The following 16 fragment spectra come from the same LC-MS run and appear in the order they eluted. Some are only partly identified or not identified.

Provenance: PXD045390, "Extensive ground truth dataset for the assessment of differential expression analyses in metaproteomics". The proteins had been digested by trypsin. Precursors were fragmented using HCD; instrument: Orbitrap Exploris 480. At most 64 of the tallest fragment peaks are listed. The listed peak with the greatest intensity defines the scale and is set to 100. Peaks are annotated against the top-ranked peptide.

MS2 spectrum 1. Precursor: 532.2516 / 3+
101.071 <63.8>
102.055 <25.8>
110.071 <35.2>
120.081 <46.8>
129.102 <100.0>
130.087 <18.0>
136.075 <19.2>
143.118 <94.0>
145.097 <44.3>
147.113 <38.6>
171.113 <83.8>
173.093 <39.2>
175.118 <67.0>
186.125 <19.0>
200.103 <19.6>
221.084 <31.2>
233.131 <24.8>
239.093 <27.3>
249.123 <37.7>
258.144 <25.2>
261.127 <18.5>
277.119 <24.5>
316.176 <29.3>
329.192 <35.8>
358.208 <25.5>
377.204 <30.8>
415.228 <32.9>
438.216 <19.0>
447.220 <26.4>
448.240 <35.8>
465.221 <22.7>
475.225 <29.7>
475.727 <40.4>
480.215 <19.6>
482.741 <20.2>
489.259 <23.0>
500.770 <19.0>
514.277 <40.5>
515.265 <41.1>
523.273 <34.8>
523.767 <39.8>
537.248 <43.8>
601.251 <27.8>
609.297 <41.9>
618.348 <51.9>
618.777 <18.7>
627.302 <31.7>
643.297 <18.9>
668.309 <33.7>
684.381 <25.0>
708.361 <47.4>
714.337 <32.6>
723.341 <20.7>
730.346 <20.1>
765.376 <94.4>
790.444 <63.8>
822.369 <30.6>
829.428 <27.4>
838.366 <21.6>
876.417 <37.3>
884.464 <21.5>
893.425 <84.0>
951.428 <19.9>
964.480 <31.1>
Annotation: nothing assigned
Candidates: unassigned

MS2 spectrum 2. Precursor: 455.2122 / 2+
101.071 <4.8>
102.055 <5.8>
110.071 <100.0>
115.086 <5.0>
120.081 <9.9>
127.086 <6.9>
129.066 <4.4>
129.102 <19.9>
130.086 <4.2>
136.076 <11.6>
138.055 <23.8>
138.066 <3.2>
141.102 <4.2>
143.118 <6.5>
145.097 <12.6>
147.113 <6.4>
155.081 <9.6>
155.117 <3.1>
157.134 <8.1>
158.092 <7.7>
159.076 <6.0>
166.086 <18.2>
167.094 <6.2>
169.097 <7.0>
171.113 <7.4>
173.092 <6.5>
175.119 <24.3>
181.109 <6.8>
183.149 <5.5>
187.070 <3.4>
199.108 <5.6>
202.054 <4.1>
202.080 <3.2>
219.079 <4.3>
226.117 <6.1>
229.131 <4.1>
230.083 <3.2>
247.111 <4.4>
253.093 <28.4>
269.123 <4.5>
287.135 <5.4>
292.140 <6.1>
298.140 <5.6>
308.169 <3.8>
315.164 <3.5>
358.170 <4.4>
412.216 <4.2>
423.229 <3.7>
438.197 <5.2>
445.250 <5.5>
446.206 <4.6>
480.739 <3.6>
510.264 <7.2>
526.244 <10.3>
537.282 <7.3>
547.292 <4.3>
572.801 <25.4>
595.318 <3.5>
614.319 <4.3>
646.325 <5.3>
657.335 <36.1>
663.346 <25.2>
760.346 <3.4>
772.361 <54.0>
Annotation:
mz,ion
110.07,imm H
120.08,imm F
158.09,y1-NH3
175.12,y1
253.09,b2
446.21,prec-H2O++
510.26,y4
657.34,y5
772.36,y6
Candidates:
- HDFSTFR | 90%
PTMs: none | Molecular formula: C41H56N12O12

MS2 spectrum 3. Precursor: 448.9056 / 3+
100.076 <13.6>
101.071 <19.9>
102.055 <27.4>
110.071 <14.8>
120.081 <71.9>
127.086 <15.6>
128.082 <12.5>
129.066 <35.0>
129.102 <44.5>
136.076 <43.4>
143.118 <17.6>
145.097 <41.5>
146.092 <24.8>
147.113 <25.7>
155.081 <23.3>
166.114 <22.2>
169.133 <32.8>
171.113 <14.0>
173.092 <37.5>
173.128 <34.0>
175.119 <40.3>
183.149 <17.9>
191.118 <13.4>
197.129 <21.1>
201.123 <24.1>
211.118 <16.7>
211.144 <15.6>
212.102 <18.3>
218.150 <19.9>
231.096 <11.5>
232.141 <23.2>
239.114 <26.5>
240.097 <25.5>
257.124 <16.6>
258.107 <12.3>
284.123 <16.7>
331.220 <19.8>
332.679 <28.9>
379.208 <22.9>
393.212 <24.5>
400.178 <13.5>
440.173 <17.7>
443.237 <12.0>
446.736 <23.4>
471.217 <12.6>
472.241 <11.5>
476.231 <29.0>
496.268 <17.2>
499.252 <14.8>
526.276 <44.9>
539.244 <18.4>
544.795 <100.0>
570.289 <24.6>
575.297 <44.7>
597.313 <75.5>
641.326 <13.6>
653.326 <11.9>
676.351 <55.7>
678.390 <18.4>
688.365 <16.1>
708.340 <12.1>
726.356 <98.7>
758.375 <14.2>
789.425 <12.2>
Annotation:
mz,ion
101.07,a1
120.08,imm F
166.11,y2++
175.12,y1
239.11,b2-H2O
240.10,b2-NH3
257.12,b2
331.22,y2
332.68,y5++
446.74,y7++
496.27,y8++
544.80,y9++
Candidates:
- QQPVIDAFDRR | 90%
PTMs: none | Molecular formula: C58H93N19O18
Another precursor seems to contribute: ATEAFFGR (2+, m/z 449.72): b2 173.09, y2 232.14, y3 379.21, y4 526.28, y5 597.31, y6 726.36

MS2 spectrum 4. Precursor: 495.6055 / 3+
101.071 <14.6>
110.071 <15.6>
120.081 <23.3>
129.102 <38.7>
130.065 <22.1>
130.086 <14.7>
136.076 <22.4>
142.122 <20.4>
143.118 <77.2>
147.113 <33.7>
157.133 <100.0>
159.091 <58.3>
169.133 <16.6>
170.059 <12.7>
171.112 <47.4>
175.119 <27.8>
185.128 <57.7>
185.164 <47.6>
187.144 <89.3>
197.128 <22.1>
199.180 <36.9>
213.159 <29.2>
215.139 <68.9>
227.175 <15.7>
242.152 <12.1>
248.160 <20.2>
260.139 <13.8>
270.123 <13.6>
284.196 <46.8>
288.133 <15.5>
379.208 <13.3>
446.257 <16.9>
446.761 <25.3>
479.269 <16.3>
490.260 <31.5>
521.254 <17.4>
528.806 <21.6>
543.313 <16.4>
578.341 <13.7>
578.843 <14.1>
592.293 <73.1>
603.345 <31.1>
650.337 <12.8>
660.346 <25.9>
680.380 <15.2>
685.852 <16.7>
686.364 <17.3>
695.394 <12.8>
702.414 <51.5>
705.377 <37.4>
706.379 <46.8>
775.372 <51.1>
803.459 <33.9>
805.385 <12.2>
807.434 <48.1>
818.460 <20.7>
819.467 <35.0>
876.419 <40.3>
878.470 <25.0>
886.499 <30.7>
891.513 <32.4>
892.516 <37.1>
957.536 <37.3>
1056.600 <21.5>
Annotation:
mz,ion
175.12,y1
199.18,a2
227.18,b2
284.20,b3
490.26,b9-H2O++
686.36,y12++
Candidates:
- LLGGEERLEEALR | 40%
Another precursor seems to contribute: GILIAASDTK (2+, m/z 494.79): y1 147.11, b2 171.11, y2 248.16, y5 521.25, y6 592.29, y7 705.38, y8 818.46

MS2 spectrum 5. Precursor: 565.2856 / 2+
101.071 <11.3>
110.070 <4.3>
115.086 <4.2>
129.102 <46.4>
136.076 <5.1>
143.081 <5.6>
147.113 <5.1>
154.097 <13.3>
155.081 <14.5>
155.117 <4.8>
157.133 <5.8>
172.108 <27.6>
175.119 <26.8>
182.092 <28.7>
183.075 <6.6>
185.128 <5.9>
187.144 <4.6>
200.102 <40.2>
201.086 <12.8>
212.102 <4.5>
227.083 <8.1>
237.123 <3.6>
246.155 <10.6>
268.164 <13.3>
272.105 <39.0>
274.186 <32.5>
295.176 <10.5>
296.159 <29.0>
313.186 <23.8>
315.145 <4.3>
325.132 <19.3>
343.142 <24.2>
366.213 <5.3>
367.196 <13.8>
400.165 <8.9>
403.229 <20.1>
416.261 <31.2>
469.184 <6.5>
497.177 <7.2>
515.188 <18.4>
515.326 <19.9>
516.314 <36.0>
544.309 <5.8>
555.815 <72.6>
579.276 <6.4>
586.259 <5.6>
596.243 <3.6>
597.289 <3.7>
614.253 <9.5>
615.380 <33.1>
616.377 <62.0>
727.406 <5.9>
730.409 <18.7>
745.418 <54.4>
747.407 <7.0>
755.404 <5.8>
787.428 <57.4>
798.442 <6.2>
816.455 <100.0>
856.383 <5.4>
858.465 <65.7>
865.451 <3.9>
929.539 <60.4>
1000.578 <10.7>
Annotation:
mz,ion
101.07,imm Q
155.08,a2
175.12,y1
183.08,b2
246.16,y2
268.16,a3
296.16,b3
367.20,b4
579.28,b6-H2O
597.29,b6
Candidates:
- (pyro)-QAIAETVGMAR | 45%

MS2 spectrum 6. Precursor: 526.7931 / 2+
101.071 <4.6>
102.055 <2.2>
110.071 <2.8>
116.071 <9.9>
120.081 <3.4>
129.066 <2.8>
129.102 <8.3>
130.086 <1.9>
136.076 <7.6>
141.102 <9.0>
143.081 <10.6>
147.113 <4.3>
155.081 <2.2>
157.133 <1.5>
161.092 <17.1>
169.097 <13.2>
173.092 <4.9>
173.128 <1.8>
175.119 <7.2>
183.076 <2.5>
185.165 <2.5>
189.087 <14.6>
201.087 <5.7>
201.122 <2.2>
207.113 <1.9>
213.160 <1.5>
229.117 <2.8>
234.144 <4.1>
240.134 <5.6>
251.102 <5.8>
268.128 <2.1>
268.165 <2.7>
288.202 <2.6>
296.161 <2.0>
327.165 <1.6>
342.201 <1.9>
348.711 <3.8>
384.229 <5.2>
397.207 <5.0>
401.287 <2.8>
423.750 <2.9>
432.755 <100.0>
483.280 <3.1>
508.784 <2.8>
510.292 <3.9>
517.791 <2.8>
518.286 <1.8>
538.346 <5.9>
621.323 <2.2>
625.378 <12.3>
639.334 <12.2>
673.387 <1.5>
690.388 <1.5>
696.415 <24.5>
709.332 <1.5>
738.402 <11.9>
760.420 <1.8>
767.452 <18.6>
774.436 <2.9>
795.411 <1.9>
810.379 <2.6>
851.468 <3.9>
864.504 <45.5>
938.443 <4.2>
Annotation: nothing assigned
Candidates: unassigned

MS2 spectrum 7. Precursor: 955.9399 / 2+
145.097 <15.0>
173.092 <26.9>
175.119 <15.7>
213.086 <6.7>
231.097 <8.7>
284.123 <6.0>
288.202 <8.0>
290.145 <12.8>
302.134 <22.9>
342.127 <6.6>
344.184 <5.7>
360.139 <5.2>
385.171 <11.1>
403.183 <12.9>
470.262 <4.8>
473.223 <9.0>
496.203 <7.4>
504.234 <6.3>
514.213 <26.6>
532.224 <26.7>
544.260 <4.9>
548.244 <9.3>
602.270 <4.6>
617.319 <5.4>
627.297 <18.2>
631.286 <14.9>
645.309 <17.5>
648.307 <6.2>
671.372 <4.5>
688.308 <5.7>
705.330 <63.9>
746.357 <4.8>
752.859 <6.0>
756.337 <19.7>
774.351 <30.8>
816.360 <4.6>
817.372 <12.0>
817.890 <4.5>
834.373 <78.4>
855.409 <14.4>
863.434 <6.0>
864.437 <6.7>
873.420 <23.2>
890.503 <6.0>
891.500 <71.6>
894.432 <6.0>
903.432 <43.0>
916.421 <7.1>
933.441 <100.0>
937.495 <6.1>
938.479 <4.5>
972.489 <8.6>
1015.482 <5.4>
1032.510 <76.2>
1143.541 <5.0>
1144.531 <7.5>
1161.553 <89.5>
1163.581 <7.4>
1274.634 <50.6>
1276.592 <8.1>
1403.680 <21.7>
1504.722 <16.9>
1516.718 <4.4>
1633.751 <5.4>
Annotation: nothing assigned
Candidates: unidentified

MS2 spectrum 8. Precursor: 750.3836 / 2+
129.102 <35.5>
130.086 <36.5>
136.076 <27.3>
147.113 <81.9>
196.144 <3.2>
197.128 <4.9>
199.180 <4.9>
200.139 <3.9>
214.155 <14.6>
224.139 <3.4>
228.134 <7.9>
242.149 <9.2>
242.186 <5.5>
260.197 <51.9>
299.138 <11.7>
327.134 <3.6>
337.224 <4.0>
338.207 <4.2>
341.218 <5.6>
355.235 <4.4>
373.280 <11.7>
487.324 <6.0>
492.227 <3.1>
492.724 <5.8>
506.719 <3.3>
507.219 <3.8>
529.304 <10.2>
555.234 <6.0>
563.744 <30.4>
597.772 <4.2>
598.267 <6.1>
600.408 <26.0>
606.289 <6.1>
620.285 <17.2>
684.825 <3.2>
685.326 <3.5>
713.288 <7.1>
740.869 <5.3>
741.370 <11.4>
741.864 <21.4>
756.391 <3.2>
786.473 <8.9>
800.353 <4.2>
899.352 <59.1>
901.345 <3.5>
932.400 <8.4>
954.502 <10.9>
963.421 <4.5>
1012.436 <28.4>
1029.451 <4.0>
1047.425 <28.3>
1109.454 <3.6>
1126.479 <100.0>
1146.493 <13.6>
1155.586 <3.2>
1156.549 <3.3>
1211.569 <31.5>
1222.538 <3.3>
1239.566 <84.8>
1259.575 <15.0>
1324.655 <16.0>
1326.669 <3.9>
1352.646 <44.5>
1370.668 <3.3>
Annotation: nothing assigned
Candidates: unassigned
A peptide near this m/z would explain some peaks: QILVDGGYYTEDK (2+, m/z 750.87): y1 147.11, b2 242.15, b3 355.24, y4 492.23, y8 932.40, y9 1047.43, y10 1146.49, y11 1259.58

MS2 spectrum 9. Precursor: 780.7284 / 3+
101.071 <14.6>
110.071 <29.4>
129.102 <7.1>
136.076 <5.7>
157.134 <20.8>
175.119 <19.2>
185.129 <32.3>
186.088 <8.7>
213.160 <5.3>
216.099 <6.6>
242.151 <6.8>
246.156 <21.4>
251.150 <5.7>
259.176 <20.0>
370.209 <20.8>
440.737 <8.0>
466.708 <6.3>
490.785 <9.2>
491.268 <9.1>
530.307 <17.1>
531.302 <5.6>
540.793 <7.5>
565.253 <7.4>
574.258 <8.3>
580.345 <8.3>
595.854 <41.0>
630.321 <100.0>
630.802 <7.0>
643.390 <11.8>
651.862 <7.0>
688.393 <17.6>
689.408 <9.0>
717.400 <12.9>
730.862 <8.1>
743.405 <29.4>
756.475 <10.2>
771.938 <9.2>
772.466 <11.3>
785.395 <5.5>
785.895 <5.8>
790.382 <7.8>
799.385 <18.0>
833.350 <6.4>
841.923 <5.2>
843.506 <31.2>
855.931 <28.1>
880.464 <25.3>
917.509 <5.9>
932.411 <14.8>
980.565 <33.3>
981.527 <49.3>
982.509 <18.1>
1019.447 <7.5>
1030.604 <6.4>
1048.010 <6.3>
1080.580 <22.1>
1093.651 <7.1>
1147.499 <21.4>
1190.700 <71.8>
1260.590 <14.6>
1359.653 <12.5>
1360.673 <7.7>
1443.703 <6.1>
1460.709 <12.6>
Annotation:
mz,ion
101.07,imm Q
110.07,imm H
175.12,y1
213.16,internal IV
216.10,internal SQ
246.16,y2
251.15,internal HL
440.74,y8++
466.71,b8++
491.27,y9++
540.79,y10++
565.25,b10-H2O++
574.26,b10++
630.32,y6
630.80,b11++
730.86,b13++
743.41,y7
790.38,b14-H2O++
799.39,b14++
833.35,b7
855.93,b15++
880.46,y8
932.41,b8
981.53,y9
1019.45,b9
1048.01,b19++
1080.58,y10
1147.50,b10
1260.59,b11
1359.65,b12
1460.71,b13
Candidates:
- MAREDETVSQIVTHLPTGEAR | 50%
- MAREEDTVSQIVTHLPTGEAR | 50%
Another precursor seems to contribute: ALGQPIHSLLGGQLR (2+, m/z 780.46): b2 185.13, b3 242.15, b4 370.21, y5 530.31, b6 580.35, y6 643.39, b7 717.40, y7 756.48, y8 843.51, y9 980.57, b10 1030.60, y10 1093.65, y11 1190.70

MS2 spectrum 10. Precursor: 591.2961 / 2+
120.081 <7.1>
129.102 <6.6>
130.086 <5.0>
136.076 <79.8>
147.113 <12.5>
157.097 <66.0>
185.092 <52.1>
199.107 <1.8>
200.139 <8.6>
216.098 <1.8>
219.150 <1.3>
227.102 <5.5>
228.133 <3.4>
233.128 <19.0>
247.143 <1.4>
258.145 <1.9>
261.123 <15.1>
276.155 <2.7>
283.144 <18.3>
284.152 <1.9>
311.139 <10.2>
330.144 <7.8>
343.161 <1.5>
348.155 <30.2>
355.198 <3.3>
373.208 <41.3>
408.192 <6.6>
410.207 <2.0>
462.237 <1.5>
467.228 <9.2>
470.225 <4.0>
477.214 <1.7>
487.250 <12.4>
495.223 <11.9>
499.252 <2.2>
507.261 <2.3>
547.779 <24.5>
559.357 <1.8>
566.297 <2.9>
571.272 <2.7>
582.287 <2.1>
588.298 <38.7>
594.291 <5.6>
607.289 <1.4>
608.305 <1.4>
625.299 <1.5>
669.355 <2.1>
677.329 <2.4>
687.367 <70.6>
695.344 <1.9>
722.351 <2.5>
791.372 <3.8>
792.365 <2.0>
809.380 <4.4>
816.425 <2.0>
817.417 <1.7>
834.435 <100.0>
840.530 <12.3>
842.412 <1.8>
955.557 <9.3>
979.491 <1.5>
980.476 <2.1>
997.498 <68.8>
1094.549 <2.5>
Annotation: nothing assigned
Candidates: unassigned

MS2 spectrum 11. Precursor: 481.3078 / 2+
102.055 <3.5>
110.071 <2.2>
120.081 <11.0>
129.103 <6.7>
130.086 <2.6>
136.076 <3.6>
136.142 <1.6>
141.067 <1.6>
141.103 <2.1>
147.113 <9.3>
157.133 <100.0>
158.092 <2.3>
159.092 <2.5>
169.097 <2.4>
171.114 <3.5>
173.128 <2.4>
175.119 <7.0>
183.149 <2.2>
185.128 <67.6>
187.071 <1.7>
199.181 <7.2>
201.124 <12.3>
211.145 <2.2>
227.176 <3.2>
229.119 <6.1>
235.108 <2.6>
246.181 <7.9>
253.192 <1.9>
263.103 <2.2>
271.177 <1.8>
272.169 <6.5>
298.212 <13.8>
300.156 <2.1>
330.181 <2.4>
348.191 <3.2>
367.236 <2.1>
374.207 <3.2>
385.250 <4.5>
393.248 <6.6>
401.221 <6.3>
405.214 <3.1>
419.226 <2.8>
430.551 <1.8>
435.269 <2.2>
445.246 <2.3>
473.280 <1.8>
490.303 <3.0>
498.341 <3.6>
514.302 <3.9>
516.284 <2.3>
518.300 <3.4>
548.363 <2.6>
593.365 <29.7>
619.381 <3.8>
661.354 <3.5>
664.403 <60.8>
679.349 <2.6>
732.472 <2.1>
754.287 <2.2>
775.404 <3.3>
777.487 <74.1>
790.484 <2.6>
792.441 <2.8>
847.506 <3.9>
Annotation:
mz,ion
120.08,imm F
129.10,y1-H2O
130.09,y1-NH3
147.11,y1
157.13,a2
173.13,internal LS-CO
185.13,b2
199.18,internal LL-CO
201.12,internal LS
227.18,internal LL
235.11,internal SF
246.18,y2
298.21,b3
330.18,internal LSF-H2O
348.19,internal LSF
393.25,y3
419.23,internal ALSF
593.37,y5
664.40,y6
777.49,y7
Candidates:
- ALLALSFVK | 90%
PTMs: none | Molecular formula: C47H80N10O11

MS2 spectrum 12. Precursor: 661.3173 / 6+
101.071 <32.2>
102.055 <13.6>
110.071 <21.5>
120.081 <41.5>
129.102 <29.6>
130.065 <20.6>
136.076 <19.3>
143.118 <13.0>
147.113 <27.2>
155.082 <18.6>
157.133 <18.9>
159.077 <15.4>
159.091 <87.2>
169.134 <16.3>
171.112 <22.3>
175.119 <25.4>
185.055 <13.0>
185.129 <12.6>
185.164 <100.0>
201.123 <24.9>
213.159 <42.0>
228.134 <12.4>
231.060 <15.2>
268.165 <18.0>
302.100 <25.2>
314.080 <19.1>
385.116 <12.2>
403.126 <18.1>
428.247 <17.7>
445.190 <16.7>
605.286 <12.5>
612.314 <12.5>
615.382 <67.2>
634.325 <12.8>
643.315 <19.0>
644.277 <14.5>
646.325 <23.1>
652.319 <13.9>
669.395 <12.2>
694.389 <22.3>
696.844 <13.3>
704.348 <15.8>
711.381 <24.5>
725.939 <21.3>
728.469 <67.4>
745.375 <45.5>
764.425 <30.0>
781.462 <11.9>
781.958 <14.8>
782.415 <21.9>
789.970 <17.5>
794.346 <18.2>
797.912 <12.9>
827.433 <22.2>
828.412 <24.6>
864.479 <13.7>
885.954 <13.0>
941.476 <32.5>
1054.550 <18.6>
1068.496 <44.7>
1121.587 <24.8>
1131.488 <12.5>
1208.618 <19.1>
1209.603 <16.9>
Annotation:
mz,ion
101.07,imm Q
110.07,imm H
120.08,imm F
136.08,imm Y
175.12,y1
185.16,a2
213.16,b2
228.13,internal AVG
302.10,internal DDA
646.33,y10++
694.39,y5
696.84,y11++
745.38,y12++
Candidates:
- VLDDAVGIDHGFMTTIHSYTGDQPTLDTMHKDLYR | 60%
Another precursor seems to contribute: VIHDFVAGNDWIANLAVK (3+, m/z 661.35): y1 147.11, b5 612.31, y6 615.38, b6 711.38, y7 728.47, b7 782.42

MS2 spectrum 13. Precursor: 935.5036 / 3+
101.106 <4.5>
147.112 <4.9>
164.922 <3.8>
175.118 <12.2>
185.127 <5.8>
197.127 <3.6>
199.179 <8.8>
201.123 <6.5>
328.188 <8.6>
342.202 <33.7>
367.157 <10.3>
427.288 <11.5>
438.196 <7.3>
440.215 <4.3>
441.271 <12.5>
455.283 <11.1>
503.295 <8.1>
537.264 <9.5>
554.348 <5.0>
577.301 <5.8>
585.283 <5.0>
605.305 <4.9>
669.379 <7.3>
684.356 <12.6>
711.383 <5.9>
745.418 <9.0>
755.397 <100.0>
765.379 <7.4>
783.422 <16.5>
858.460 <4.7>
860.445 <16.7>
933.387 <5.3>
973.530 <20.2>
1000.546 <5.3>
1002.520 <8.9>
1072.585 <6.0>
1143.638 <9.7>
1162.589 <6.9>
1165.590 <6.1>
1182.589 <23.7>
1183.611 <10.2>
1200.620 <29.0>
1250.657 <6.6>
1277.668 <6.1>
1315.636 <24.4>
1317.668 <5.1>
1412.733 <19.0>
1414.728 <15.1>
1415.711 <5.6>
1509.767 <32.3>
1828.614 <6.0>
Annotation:
mz,ion
175.12,y1
185.13,b2
328.19,internal VLD
342.20,internal IDL
367.16,internal PPGD
438.20,internal PPGDA
440.22,internal PGDAV
441.27,internal VIDL
503.30,y5
537.26,internal PPGDAV
585.28,b6
684.36,b7
745.42,y7
755.40,y15++
783.42,b8
860.45,y8
973.53,y9
1002.52,y20-H2O++
1072.59,y10
1143.64,y11
1165.59,b12-NH3
1182.59,b12
1277.67,b13-H2O
1412.73,y14
1509.77,y15
Candidates:
- LADVADVVLDNGLPPGDAVIDLEGTGLR | 45%
- LADVADVVLDNGLPPGDAVLDLEGTGLR | 45%

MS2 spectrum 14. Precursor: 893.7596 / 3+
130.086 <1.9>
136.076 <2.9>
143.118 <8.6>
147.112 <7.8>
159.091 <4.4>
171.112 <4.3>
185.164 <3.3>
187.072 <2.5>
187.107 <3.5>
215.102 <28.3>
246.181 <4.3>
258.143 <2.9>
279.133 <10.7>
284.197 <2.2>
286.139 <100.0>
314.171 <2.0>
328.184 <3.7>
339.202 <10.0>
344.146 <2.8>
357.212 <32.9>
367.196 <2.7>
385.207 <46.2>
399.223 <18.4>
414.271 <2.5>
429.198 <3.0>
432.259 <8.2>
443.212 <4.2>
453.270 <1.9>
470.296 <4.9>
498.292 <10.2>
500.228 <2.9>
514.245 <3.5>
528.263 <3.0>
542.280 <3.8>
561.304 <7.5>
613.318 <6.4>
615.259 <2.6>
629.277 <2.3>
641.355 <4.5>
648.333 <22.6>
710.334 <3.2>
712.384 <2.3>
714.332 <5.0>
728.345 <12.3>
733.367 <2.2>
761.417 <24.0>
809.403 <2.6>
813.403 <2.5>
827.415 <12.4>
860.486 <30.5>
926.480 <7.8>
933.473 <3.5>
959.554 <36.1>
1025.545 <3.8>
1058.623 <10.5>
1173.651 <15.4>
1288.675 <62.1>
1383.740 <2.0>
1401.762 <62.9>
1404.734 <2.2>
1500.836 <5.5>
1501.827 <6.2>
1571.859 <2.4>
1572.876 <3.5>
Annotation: nothing assigned
Candidates: unknown
A peptide near this m/z would explain some peaks: VDAVIDDVVVLSEWVK (2+, m/z 893.49): y1 147.11, b2 215.10, y2 246.18, b3 286.14, b4 385.21, y3 432.26, b5 498.29, y4 561.30, b6 613.32, y5 648.33, b7 728.35, y6 761.42, b8 827.42, y7 860.49, b9 926.48, y8 959.55, b10 1025.55, y9 1058.62, y10 1173.65, y11 1288.68, y12 1401.76, y13 1500.84, y14 1571.86

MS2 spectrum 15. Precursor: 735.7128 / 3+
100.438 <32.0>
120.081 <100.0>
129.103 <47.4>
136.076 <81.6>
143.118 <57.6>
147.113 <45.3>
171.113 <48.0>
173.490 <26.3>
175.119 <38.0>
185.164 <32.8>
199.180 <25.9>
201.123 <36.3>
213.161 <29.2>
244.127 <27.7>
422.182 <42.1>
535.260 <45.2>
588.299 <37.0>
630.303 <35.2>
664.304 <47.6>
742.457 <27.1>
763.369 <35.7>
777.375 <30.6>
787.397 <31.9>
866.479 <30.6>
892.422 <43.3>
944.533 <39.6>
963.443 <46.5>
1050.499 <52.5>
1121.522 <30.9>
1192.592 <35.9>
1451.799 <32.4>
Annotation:
mz,ion
175.12,y1
244.13,b3
422.18,y3
535.26,y4
664.30,y5
763.37,y6
787.40,y15-H2O++
892.42,y7
963.44,y8
1050.50,y9
1121.52,y10
Candidates:
- AATLVSAATNLAASAEVELSC(cam)R | 90%
PTMs: carbamidomethylation on C21 | Molecular formula: C91H157N27O34S

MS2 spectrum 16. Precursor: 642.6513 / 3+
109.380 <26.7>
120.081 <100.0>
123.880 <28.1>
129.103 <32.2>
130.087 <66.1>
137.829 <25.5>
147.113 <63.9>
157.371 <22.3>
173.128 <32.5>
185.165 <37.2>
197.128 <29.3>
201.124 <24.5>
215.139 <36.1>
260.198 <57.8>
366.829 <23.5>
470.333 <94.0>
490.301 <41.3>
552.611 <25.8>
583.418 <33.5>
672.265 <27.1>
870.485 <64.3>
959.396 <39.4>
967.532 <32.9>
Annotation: nothing assigned
Candidates: no reliable match